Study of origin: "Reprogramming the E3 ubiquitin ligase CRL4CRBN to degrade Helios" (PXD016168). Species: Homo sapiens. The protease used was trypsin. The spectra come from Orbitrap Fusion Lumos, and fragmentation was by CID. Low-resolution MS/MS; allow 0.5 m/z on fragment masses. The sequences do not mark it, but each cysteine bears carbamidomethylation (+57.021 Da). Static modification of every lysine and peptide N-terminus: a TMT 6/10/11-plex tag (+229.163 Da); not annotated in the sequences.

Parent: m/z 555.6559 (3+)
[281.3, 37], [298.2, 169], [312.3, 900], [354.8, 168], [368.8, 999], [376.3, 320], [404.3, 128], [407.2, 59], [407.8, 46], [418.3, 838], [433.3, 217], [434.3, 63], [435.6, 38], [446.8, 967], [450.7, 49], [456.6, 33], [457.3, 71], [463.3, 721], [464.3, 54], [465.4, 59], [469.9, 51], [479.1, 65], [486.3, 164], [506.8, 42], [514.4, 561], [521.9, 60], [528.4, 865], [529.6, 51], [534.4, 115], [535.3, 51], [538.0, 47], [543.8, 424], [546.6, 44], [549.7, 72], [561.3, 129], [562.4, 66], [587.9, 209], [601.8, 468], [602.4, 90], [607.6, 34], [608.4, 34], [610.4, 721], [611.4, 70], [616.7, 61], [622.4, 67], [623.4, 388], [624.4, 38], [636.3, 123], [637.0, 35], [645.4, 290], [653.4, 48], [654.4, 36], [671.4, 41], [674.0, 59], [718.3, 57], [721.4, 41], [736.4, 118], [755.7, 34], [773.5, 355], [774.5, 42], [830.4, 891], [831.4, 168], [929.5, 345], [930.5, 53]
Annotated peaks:
376.3 y1
463.3 y2
610.4 y3
773.5 y4
830.4 y5
929.5 y6
465.4 y6^2+
521.9 y7^2+
486.3 b3
623.4 b4
312.3 b4^2+
736.4 b5
368.8 b5^2+
418.3 b6^2+
446.8 b7^2+
528.4 b8^2+
601.8 b9^2+
636.3 b10-18^2+
645.4 b10^2+ or y10-18^2+
464.3 y2 isotope
611.4 y3 isotope
624.4 b4 isotope
774.5 y4 isotope
831.4 y5 isotope
930.5 y6 isotope
Rank 1: QGAHIVGYFSK - secure, 99%
PTMs: only the fixed ones; Precursor mass error: +0.4 ppm; Cleavages seen: 8 of 10; Species: Homo sapiens; Stretches of unproven order: Q1-A3